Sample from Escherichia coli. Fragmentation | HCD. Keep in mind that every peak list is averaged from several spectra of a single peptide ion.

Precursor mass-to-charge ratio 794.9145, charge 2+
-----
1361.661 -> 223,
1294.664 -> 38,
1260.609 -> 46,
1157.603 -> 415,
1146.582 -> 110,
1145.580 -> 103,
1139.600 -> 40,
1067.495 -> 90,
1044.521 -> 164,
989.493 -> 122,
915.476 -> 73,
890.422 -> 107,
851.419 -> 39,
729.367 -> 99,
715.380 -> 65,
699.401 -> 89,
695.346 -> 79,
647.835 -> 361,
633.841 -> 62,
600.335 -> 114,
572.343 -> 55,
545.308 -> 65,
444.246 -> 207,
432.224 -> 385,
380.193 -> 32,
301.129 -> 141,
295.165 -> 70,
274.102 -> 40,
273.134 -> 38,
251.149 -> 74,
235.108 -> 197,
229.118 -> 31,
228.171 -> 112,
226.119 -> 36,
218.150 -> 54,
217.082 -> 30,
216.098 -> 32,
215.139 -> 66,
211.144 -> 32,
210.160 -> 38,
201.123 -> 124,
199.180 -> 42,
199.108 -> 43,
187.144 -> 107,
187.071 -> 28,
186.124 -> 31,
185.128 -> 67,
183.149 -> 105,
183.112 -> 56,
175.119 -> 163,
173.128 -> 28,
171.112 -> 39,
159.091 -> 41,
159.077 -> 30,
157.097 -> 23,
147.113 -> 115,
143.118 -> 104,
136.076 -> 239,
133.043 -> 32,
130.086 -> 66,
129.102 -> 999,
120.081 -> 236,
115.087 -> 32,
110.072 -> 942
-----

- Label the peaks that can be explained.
  110.072 is imm. H, 129.102 is int(GV-CO), 136.076 is imm. Y, 157.097 is int(GV), 173.128 is int(VT-CO), 183.112 is int(VT-H2O), 201.123 is int(VT), 210.160 is b2-H2O, 211.144 is b2-NH3, 217.082 is int(TD), 228.171 is b2, 251.149 is int(IH), 273.134 is int(HY-CO), 274.102 is int(TDG), 295.165 is y2, 301.129 is int(HY), 380.193 is int(EIH), 432.224 is y3, 444.246 is b4, 545.308 is y4, 572.343 is a6, 600.335 is b6, 647.835 is b12^2+, 699.401 is b7, 729.367 is b13^2+, 890.422 is y7, 915.476 is b9, 989.493 is y8, 1044.521 is b10, 1139.600 is b11-H2O, 1145.580 is y10, 1146.582 is y10 isotope, 1157.603 is b11, 1260.609 is y11, 1294.664 is b12, 1361.661 is y12

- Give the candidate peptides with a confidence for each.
    KVTDGVVTDEIHYL 99%

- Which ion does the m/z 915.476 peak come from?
  The peak at m/z 915.476 belongs to b9, i.e. the first 9 residues (KVTDGVVTD), charge 1+.